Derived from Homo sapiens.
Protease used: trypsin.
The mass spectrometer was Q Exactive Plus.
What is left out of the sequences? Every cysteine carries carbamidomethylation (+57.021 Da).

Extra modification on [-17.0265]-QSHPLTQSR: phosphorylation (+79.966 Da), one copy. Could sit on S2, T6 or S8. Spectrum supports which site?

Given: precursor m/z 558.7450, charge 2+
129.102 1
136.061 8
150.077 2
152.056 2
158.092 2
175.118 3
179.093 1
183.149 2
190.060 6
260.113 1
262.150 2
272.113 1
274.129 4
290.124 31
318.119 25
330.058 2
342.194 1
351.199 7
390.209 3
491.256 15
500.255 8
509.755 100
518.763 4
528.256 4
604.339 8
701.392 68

Placement on S2 fits y4 at 491.256, y5 at 604.339 and y6 at 701.392; placement on T6 does not. It is S2, and not S8, that fits y4 at 491.256, y5 at 604.339 and y6 at 701.392. Position of the modification: S2. Written out: [-17.0265]-QS[+79.9663]HPLTQSR.

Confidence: confident
Peak labels: 158.092 is y1-NH3, 175.118 is y1, 262.150 is y2, 318.119 is b3-H3PO4, 342.194 is y6-H2O²⁺, 351.199 is y6²⁺, 390.209 is y3, 491.256 is y4, 509.755 is precursor-H3PO4²⁺, 528.256 is b5-H3PO4, 604.339 is y5, 701.392 is y6